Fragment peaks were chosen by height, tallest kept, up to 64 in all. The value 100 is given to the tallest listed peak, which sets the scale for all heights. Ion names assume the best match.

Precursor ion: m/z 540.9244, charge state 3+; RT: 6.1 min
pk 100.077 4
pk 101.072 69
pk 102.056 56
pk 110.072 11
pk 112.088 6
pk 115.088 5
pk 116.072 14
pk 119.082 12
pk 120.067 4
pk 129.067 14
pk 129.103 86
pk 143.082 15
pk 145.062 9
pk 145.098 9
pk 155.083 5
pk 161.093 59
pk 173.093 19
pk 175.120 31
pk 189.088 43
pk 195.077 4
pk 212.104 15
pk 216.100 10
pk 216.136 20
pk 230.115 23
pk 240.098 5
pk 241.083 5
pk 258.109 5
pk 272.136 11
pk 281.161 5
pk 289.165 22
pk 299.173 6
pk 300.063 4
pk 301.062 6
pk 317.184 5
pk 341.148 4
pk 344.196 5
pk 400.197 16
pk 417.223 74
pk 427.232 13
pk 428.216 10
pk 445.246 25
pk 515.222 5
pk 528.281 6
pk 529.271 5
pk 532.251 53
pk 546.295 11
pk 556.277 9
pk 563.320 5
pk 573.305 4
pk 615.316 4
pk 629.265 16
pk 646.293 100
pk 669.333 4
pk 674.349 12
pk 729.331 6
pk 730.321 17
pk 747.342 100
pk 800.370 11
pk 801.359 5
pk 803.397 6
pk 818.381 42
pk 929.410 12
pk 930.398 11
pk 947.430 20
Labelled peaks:
| m/z | ion |
|---|---|
| 175.120 | y1 |
| 289.165 | y2 |
| 417.223 | y3 |
| 532.251 | y4 |
| 646.293 | y5 |
| 747.342 | y6 |
| 818.381 | y7 |
| 947.430 | y8 |
| 189.088 | b2 |
| 317.184 | b3 |
| 445.246 | b4 |
| 546.295 | b5 |
| 674.349 | b6 |
| 803.397 | b7 |
| 272.136 | y2-NH3 |
| 400.197 | y3-NH3 |
| 515.222 | y4-NH3 |
| 629.265 | y5-NH3 |
| 729.331 | y6-H2O |
| 730.321 | y6-NH3 |
| 800.370 | y7-H2O |
| 801.359 | y7-NH3 |
| 929.410 | y8-H2O |
| 930.398 | y8-NH3 |
| 299.173 | b3-H2O |
| 427.232 | b4-H2O |
| 428.216 | b4-NH3 |
| 528.281 | b5-H2O |
| 529.271 | b5-NH3 |
| 161.093 | a2 |
| 145.098 | int AT-CO |
| 155.083 | int AT-H2O |
| 173.093 | int AT |
| 212.104 | int QT-H2O |
| 216.100 | int TN |
| 216.136 | int SK |
| 230.115 | int QT |
| 240.098 | int QE-H2O |
| 258.109 | int QE |
| 344.196 | int SKQ |
| 101.072 | immonium Q |
| 102.056 | immonium E |
| 112.088 | immonium R-NH3 |
Match: TSKQTQEATNDQNR
Est. probability: 99%
Modified residues: none; Molecular formula: C62H105N23O28; Calculated monoisotopic mass: 1619.7499 Da; Error: +0.9 ppm; Bonds covered: 12 of 13; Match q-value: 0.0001; Protein: Cornulin (CRNN, Q9UBG3); Protein positions: 253-266; Taxon: Homo sapiens

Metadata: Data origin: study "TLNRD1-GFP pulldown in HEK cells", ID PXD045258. The sample was obtained from Homo sapiens. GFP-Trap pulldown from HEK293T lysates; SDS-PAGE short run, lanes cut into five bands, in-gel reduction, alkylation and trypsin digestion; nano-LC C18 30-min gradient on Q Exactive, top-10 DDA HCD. Sample conditions: strain: HEK293T; material: cell lysate; genotype: transient expression of GFP; treatment: GFP bait (control); medium: DMEM with 10% fetal bovine serum; extract: GFP-Trap pulldown. The protease used was trypsin. Run on Orbitrap Fusion Lumos, fragmented with HCD.